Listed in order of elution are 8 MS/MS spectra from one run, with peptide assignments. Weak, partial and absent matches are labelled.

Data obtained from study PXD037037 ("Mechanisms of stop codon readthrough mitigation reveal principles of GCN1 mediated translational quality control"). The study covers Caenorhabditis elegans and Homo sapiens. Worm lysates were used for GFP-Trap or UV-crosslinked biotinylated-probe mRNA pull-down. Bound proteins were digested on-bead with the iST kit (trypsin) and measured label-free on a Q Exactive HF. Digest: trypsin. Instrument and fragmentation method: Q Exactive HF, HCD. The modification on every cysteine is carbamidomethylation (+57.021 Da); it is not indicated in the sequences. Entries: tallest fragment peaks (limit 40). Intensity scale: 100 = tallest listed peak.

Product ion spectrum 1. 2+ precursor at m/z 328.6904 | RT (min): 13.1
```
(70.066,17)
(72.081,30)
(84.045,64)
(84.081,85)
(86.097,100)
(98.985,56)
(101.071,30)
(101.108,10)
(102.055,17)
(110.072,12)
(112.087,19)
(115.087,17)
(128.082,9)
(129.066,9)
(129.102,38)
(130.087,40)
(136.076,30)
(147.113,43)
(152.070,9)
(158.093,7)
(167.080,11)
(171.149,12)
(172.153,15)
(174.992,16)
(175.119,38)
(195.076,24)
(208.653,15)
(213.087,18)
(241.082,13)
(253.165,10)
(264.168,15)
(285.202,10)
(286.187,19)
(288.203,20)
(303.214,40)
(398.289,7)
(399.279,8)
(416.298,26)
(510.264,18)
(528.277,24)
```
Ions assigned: -
Call: no confident match

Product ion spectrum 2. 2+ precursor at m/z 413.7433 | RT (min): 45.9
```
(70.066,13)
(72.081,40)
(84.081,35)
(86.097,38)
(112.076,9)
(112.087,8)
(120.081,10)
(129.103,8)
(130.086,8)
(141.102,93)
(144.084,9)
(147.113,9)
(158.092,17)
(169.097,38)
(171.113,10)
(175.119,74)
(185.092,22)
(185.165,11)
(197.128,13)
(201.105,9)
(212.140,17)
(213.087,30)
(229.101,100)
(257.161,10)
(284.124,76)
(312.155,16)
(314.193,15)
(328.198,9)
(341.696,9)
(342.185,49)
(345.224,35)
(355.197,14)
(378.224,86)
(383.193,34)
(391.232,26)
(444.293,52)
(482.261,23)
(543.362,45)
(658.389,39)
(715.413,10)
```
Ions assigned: 175.119: y1 +R, 345.224: y3 +AV, 444.293: y4 +V, 171.113: b2 +GL, 383.193: b4 +DP, 482.261: b5 +V, 158.092: y1-NH3, 257.161: y2-NH3, 328.198: y3-NH3, 355.197: a4, 312.155: internal DPV, 70.066: immonium P, 72.081: immonium V, 86.097: immonium L/I, 112.087: immonium R-NH3
Call: GLDPVAVR [55%]

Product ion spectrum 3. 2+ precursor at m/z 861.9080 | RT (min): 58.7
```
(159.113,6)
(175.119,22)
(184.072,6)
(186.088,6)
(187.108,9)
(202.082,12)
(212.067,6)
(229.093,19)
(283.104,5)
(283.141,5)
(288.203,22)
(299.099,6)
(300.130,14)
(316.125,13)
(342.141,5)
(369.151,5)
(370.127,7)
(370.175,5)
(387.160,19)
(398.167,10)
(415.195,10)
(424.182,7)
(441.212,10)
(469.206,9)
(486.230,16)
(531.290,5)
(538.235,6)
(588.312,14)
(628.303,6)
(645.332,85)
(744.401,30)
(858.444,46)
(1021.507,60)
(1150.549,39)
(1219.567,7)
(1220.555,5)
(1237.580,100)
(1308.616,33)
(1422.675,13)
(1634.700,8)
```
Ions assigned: -
Call: unknown

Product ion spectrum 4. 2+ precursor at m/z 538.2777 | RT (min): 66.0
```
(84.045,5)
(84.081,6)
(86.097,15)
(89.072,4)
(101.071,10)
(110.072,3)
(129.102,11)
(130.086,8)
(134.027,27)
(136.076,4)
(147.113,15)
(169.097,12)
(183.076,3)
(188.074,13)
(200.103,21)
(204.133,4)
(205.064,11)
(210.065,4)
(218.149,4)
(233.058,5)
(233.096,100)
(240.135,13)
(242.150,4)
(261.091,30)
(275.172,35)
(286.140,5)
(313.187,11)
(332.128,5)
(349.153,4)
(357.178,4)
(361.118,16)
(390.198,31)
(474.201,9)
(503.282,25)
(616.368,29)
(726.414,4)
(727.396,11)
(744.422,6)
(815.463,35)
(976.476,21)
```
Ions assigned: 147.113: y1 +K, 218.149: y2 +A, 503.282: y5 +DGL, 744.422: y7 +IQ, 815.463: y8 +A, 261.091: b2 +(+42.01)-M(+15.99)A, 332.128: b3 +A, 129.102: y1-H2O, 130.086: y1-NH3, 726.414: y7-H2O, 727.396: y7-NH3, 233.096: a2, 242.150: internal IQ, 286.140: internal DGL, 313.187: internal AIQ, 357.178: internal IQD, 84.045: immonium Q-NH3, 84.081: immonium K-NH3, 86.097: immonium L/I, 101.071: immonium Q
Call: (+42.01)-M(+15.99)AAIQDGLAK [40%] / (+42.01)-M(+15.99)AAQIDGLAK [30%]
The peaks leave doubt about the order of one residue pair.

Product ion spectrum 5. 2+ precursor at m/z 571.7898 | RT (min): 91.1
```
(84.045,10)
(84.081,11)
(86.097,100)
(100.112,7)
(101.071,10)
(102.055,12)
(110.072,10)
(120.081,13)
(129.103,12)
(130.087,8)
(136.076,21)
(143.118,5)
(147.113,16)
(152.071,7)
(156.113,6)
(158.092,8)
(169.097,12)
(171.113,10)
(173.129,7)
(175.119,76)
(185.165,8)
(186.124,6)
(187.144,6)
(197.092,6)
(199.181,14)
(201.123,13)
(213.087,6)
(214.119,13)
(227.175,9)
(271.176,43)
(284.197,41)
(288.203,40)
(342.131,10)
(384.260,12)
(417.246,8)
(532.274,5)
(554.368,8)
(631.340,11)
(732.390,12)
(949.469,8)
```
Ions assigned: -
Call: none found

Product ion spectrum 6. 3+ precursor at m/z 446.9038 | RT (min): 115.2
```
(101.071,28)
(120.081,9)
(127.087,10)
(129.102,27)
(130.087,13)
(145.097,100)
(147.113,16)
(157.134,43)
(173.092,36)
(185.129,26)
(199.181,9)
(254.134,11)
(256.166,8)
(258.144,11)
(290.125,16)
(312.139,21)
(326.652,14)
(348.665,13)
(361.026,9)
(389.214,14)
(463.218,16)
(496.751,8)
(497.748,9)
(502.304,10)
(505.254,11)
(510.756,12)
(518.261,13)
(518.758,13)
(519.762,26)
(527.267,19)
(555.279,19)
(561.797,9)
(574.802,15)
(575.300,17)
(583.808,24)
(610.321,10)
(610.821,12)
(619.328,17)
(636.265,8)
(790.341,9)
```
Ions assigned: -
Call: no confident match

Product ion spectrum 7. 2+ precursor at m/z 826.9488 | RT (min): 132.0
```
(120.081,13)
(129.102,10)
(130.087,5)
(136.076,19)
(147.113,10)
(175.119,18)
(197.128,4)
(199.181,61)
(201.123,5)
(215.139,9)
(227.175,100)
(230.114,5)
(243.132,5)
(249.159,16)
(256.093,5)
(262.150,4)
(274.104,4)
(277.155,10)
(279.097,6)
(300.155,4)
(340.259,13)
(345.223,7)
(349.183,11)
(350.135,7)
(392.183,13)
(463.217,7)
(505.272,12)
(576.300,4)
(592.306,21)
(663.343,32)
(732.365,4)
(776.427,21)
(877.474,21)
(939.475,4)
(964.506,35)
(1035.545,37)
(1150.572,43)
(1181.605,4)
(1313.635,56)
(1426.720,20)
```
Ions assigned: 147.113: y1 +K, 201.123: b2 +SL, 776.427: b7, 877.474: b8 +T, 964.506: b9 +S, 1150.572: b11 +GE, 130.087: y1-NH3
Call: SLPVHNKTSGEVLGSK [15%] / LSLYGKQSDELRSR as its M+1 isotope [15%]
The evidence is split between these peptides.

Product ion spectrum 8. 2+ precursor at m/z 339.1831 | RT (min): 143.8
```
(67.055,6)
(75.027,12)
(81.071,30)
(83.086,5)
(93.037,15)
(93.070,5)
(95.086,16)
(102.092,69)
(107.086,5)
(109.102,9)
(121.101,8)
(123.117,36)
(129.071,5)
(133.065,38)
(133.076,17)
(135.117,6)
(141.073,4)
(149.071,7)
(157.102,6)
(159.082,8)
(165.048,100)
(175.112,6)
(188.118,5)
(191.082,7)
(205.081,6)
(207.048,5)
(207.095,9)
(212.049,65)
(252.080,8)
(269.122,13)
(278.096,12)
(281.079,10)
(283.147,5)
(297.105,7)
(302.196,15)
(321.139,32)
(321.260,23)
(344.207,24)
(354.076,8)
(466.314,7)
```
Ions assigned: -
Call: unknown